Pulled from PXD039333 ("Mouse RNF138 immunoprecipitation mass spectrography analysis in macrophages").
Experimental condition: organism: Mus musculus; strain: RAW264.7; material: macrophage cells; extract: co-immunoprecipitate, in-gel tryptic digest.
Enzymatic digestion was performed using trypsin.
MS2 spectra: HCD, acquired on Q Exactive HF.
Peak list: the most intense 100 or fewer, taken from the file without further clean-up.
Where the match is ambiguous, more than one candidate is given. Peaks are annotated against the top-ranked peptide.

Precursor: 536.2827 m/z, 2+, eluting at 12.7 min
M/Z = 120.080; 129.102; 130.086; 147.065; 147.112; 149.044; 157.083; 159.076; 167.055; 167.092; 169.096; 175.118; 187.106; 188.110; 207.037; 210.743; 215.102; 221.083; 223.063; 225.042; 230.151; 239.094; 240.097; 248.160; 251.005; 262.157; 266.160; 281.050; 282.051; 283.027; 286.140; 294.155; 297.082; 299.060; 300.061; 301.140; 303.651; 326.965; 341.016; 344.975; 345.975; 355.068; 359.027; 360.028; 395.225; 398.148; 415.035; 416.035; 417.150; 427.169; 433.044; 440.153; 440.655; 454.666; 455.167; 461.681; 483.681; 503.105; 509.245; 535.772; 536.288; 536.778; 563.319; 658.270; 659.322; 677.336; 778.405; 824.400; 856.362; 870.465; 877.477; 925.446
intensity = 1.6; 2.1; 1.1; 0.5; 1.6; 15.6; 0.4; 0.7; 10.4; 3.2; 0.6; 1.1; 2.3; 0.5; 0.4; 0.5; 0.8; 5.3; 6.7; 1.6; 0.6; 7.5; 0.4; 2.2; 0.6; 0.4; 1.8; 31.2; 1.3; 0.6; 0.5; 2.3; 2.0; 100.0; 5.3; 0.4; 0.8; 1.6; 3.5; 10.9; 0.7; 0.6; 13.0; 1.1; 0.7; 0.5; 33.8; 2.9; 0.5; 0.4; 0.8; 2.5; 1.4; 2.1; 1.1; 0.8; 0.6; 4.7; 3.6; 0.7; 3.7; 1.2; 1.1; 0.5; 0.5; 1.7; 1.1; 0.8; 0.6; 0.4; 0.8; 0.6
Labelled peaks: y1 = 147.11, y2 = 248.16, y3 = 395.23, y5 = 563.32, y7 = 778.41, y8 = 877.48, b2 = 294.16, b4 = 509.25, b5++ = 303.65, b6 = 677.34, b7 = 824.40, b8 = 925.45, y1-H2O = 129.10, y1-NH3 = 130.09, y2-H2O = 230.15, b6-H2O = 659.32, a1 = 167.09, a2 = 266.16, precursor++ = 536.29, imm(F) = 120.08
Suggested sequence: (+57.02)-HVTNPAFTK, very low or H(+57.02)VTNPAFTK, very low
Positional isomers that this scan does not fully resolve.